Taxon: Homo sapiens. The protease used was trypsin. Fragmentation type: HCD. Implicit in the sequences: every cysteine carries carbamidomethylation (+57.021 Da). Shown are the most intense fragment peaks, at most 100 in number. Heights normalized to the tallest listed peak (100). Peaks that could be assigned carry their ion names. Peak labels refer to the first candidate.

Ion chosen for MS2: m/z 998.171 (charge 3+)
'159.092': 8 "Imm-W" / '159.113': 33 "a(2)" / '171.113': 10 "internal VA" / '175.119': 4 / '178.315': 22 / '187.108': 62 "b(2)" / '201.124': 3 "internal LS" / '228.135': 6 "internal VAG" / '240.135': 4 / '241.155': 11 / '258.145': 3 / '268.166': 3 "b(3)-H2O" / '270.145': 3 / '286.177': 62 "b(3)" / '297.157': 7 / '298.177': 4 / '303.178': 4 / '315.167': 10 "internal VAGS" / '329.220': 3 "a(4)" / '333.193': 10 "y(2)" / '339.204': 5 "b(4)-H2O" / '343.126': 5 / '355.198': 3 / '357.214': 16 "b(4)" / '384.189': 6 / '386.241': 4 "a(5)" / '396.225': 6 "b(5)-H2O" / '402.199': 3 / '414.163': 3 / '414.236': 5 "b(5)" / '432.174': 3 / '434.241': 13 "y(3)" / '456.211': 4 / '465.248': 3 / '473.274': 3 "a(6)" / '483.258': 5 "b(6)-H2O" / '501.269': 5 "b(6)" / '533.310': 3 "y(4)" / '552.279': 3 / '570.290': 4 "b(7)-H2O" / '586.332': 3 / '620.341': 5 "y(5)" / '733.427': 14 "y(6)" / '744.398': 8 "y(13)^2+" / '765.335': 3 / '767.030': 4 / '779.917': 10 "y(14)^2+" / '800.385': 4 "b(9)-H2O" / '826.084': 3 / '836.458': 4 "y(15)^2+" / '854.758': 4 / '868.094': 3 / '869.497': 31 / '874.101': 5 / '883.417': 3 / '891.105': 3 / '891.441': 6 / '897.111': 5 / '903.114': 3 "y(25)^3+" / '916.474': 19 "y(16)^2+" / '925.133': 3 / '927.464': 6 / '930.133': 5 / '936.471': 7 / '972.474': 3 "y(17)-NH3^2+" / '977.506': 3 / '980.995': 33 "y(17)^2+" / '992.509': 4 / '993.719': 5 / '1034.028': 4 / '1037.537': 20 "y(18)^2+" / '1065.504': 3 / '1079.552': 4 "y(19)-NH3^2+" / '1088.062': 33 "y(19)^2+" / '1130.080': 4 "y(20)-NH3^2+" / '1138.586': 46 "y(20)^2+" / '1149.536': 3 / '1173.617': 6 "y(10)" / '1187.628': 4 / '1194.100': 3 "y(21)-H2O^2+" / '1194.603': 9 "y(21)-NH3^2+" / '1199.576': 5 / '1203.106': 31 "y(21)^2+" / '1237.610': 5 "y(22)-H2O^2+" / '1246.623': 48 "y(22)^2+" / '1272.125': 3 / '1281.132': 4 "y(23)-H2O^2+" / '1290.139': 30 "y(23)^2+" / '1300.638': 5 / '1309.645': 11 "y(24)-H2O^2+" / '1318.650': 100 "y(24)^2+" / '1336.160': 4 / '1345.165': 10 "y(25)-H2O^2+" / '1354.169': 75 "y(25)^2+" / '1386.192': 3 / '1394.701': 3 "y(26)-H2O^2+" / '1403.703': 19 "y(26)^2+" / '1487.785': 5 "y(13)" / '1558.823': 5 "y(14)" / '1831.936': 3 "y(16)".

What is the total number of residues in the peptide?
28 residues long.

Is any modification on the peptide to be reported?
No.

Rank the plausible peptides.
SVVAGSSETTLECIASARPVEDLSVTWK (99%)